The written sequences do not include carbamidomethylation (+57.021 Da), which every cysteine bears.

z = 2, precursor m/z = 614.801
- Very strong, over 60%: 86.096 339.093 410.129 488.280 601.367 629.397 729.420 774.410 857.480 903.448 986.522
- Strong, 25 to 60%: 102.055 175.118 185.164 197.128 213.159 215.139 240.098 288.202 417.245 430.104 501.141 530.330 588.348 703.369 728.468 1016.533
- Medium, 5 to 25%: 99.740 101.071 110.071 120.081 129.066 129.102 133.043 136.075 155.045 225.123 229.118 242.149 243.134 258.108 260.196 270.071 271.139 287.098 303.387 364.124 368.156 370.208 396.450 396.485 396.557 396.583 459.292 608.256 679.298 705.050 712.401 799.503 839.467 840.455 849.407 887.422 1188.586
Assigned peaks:
  260.196 y2+ +LK
  459.292 y4+ +AQ
  530.330 y5+ +A
  629.397 y6+ +V
  728.468 y7+ +V
  799.503 y8+ +A
  155.045 b2+ +GN(-nh3)
  270.071 b3+ +D
  430.104 b4+ +C
  501.141 b5+ +A
  129.102 y1-H2O+
  242.149 internal-VAA
  271.139 internal-AAQ
  370.208 internal-VAAQ
  86.096 immonium L/I
  101.071 immonium Q
  133.043 immonium C(cam)
Proposed sequence: GN(-nh3)DCAVVAAQLK
Conf.: likely, 70%
Alternatives: other, unlikely, 30%
Neutral mass: 1227.587 Da

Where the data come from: The analysed material came from Schistosoma mansoni. Experimental condition: material: esophageal fragment of adult worm; time: adult, 45 days after mouse infection. Proteolysis was carried out with trypsin. The mass spectrometer was Q Exactive HF.